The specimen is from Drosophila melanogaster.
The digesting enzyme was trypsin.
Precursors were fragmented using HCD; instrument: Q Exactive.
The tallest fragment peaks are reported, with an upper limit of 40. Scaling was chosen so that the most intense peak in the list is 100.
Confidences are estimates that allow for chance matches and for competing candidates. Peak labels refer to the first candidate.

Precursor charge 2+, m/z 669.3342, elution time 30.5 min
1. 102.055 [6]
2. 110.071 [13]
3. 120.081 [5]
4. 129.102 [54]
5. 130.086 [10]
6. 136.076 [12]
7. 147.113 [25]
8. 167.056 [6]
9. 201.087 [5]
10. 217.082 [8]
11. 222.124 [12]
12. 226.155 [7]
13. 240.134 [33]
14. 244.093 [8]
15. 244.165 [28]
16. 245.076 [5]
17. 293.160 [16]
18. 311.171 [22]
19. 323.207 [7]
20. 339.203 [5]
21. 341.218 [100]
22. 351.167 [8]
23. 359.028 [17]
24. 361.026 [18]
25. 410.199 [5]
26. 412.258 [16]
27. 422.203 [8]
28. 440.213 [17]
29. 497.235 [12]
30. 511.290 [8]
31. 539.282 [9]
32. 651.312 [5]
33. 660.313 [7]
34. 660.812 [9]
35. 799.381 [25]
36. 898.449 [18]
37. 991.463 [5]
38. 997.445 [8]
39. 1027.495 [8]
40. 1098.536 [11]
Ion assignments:
102.055,imm E
129.102,y1-H2O
130.086,y1-NH3
147.113,y1
201.087,int. AE
222.124,b2-H2O
226.155,y2-H2O
240.134,b2
244.165,y2
293.160,b3-H2O
311.171,b3
323.207,y3-H2O
341.218,y3
412.258,y4
422.203,b4-H2O
440.213,b4
511.290,a5
539.282,b5
660.812,p-NH3++
799.381,y7
898.449,y8
997.445,b9
1027.495,y9
1098.536,y10
Top candidate: (-17.03)-QKAEVEEEAPPK
Posterior probability: 0.99
PTMs: cyclisation to pyroglutamate on the N-terminus
Error: +2.1 ppm
Explained intensity: 77%
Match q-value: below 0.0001
Neutral mass: 1336.654 Da